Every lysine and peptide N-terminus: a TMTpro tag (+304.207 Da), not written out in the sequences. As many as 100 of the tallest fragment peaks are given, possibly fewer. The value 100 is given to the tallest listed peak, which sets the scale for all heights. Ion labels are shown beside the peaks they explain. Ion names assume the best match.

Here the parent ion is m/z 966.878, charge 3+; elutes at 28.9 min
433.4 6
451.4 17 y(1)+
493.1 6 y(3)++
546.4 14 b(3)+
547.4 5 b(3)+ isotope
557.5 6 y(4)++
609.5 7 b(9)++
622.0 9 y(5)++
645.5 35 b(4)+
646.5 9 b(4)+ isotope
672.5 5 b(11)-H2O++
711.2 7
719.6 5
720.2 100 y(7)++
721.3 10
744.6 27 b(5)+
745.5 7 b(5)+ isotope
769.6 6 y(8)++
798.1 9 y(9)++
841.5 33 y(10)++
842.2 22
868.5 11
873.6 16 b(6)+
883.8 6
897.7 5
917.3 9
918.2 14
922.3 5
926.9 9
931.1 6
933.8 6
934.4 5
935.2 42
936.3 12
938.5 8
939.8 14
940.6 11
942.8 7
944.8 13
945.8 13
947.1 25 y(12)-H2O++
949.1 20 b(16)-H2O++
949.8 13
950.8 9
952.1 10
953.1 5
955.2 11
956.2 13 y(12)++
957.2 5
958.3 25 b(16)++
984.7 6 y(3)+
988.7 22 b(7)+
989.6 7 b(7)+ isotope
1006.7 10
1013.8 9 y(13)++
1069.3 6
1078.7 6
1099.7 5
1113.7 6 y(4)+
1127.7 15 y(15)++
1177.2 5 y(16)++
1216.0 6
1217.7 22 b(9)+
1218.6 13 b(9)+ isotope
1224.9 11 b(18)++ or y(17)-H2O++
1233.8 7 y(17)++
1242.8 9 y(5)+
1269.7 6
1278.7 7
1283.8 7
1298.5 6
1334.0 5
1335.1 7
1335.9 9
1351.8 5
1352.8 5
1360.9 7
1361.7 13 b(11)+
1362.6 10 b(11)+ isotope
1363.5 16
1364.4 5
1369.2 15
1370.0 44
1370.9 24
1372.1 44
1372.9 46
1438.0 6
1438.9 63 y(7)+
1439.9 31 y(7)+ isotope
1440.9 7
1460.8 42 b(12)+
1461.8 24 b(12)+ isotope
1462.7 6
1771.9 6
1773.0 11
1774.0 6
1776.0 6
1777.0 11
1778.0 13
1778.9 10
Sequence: GALVVEDNDSGVPVEETKK
Confidence: 0.99
Modified residues: only the fixed ones
Matched intensity: 51%
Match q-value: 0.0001
Taxon: Homo sapiens

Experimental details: This one is from Homo sapiens. Trypsin digestion with RapiGest, TMTpro 16plex labelling, C18 SPE, Accucore150 column 180 min gradient, Orbitrap Fusion Lumos, MS3 TMT with real-time search. The sample: strain: HEK293T; material: cultured cells; extract: AHA-labelled newly synthesized proteins, streptavidin enrichment. The proteins had been digested by trypsin. Which instrument and fragmentation? Orbitrap Fusion Lumos and CID. Fragment m/z values are accurate only to about 0.5.